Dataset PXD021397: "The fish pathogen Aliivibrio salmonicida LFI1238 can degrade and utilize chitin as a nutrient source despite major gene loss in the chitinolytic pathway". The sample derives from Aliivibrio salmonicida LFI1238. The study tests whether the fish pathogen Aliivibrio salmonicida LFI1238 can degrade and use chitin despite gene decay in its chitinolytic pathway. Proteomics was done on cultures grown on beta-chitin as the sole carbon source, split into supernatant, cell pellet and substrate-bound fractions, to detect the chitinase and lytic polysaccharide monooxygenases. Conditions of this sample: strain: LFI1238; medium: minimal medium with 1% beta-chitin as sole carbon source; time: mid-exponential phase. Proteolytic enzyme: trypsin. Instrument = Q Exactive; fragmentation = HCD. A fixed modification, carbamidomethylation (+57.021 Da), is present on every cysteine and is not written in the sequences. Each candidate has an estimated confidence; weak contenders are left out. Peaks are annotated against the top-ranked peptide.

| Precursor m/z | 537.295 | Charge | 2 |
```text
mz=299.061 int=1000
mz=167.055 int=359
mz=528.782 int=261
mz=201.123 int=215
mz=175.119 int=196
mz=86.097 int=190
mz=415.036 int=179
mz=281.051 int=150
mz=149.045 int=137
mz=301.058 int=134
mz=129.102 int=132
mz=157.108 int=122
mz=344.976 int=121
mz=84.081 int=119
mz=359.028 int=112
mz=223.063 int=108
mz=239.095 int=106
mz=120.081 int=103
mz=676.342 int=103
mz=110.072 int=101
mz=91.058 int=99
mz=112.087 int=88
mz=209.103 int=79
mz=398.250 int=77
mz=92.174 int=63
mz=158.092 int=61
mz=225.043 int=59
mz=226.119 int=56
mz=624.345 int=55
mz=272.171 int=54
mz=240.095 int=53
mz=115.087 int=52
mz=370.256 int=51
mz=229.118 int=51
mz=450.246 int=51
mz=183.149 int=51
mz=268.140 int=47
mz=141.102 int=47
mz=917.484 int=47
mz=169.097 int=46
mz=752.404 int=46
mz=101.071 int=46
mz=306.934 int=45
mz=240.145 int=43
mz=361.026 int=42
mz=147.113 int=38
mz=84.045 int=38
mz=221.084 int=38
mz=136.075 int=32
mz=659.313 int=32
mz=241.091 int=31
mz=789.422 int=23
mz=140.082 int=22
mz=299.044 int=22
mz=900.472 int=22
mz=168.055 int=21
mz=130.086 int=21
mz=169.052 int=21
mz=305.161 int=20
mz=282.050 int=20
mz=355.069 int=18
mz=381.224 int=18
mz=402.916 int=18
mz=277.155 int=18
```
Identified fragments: 175.119 -> y1, 450.246 -> y3, 676.342 -> y5, 789.422 -> y6, 917.484 -> y7, 398.250 -> b3, 624.345 -> b5, 752.404 -> b6, 157.108 -> y1-H2O, 158.092 -> y1-NH3, 305.161 -> y2-NH3, 659.313 -> y5-NH3, 268.140 -> b2-NH3, 381.224 -> b3-NH3, 370.256 -> a3, 528.782 -> parent-NH3^2, 84.045 -> Imm-E-H2O, 86.097 -> Imm-L/I, 101.071 -> Imm-Q, 112.087 -> Imm-R-NH3, 120.081 -> Imm-F
Proposed peptide: RQIPEQFR
Estimated confidence: 0.99
Theoretical neutral mass: 1072.5778 Da | Bonds covered: 6 of 7 | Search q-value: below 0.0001 | Source protein: peptidase Do (VSAL_I2667, B6ELY8) | Location: 64-71 | Protein's organism: Aliivibrio salmonicida | Neutral mass: 1072.575 Da | Residues the ladder does not order: P4-E5